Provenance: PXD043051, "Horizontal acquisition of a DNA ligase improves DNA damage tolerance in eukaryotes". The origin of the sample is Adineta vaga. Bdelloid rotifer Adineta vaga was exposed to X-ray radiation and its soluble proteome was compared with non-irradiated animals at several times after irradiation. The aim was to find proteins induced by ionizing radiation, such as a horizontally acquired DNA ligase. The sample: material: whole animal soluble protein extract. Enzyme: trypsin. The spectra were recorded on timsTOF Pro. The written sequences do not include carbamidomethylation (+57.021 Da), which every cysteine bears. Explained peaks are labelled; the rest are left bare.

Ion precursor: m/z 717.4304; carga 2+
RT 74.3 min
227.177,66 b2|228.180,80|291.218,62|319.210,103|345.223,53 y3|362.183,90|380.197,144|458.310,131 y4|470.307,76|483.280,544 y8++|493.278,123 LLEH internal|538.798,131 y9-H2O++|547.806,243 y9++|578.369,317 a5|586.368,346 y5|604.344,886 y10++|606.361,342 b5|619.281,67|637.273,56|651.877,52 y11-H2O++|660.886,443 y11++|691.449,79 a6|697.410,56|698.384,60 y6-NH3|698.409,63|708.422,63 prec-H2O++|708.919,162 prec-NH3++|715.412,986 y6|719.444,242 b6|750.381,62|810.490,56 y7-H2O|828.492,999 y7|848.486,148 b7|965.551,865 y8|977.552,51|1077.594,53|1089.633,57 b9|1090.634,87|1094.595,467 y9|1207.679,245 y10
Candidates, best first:
- LLLEHLEQLVAR, 0.99
Calculated mass: 1432.8402 Da
Precursor neutral mass: 1432.846 Da